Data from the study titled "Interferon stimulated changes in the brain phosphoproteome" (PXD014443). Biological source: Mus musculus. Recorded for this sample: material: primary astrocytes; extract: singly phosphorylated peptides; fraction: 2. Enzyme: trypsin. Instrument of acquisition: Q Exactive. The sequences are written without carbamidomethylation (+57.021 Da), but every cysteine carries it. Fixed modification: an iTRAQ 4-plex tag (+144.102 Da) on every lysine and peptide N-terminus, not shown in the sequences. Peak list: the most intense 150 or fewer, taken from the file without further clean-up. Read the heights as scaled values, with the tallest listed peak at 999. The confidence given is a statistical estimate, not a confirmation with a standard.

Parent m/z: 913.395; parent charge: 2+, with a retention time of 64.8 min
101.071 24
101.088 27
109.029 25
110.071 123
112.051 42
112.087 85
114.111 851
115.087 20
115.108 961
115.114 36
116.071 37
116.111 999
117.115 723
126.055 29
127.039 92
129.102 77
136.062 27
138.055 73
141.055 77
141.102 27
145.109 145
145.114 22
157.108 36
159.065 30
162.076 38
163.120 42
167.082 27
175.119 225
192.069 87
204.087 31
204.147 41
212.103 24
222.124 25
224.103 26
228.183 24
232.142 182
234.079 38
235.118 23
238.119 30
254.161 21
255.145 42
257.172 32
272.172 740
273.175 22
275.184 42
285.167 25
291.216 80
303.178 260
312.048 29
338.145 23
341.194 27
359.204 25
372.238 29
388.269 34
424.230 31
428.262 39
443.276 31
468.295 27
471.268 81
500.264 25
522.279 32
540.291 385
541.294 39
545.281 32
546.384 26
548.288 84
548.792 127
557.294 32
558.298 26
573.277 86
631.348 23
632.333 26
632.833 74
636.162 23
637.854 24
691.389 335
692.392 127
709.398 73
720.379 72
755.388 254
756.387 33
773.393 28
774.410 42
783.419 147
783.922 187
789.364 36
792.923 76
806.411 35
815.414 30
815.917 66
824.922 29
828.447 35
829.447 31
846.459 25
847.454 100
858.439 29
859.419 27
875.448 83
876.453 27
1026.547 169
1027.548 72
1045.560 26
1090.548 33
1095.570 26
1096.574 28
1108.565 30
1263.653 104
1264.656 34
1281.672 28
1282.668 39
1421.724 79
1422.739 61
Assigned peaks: 175.12 -> y1; 272.17 -> y2; 232.14 -> b1; 303.18 -> b2; 471.27 -> b4; 157.11 -> y1-H2O; 254.16 -> y2-H2O; 255.15 -> y2-NH3; 341.19 -> y3-H3PO4; 755.39 -> y7-H3PO4; 789.36 -> y7-CH4SO; 1090.55 -> y10-H3PO4; 285.17 -> b2-H2O; 540.29 -> b5-H3PO4; 875.45 -> b8-H3PO4; 204.15 -> a1; 275.18 -> a2; 372.24 -> a3; 443.28 -> a4; 110.07 -> imm(H); 112.09 -> imm(R-NH3); 145.11 -> intact tag; 114.11 -> reporter ion; 115.11 -> reporter ion; 115.11 -> reporter ion; 116.11 -> reporter ion; 117.12 -> reporter ion; 273.18 -> y2 isotope; 541.29 -> b5-H3PO4 isotope; 756.39 -> y7-H3PO4 isotope; 876.45 -> b8-H3PO4 isotope
Potential peptides: {"SAPAS[+79.9663]PTHPGLM[+15.9949]S[+79.9663]PR": "secure, 98%"}
Mods: phosphorylation on S5, oxidation on M12 and phosphorylation on S13
Share of listed intensity explained: 61%
Protein: Forkhead box protein K1 (Foxk1, P42128)
Protein positions: 402-416
Measured neutral mass: 1824.775 Da
Order not fixed by the main ion series: P3-A4, S5-S13